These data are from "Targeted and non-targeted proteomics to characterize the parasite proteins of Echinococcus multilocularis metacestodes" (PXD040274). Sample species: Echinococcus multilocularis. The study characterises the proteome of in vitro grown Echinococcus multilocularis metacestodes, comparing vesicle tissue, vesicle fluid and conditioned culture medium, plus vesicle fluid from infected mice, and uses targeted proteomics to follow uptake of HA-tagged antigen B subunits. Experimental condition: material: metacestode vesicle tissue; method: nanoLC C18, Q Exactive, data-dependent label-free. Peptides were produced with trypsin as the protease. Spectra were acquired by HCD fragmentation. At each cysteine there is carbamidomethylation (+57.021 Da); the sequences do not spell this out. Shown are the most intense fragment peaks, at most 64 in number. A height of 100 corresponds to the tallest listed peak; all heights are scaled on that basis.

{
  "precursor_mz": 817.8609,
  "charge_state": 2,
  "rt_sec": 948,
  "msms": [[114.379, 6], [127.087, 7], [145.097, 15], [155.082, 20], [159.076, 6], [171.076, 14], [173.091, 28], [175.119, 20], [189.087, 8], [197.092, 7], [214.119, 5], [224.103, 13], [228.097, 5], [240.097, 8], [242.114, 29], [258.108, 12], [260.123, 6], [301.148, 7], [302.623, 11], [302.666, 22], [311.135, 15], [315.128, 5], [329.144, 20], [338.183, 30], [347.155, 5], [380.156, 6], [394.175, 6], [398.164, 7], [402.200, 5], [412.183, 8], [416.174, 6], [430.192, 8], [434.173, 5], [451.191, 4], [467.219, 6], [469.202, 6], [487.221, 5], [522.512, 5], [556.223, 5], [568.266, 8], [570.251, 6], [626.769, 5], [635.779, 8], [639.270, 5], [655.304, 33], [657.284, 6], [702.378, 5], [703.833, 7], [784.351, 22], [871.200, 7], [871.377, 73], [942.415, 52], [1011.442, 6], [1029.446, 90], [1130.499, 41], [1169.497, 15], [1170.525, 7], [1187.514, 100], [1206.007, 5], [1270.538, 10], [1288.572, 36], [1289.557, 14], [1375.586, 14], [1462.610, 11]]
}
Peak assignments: 145.097: a2; 155.082: b2-H2O; 159.076: internal TG; 171.076: internal TS-H2O; 173.091: b2; 175.119: y1; 189.087: internal TS; 242.114: b3-H2O; 260.123: b3; 329.144: b4-H2O; 338.183: y2; 347.155: b4; 430.192: b5-H2O; 467.219: y3; 568.266: y4; 635.779: y12-H2O++; 655.304: y5; 784.351: y6; 871.377: y7; 942.415: y8; 1011.442: y9-H2O; 1029.446: y9; 1130.499: y10; 1169.497: y11-H2O; 1187.514: y11; 1288.572: y12; 1375.586: y13
Suggested sequence: ATSSTGTSASESTEYR
Assignment confidence: near certain
Could also be: none close
Modified residues: none | Molecular formula: C64H103N19O31 | Intensity explained: 72% | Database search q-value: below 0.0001 | Protein match: Lamin (EmuJ_000973400, A0A068YFE8) | Taxon: Echinococcus multilocularis | Measured neutral mass: 1633.707 Da | Order not fixed by the main ion series: A1-T2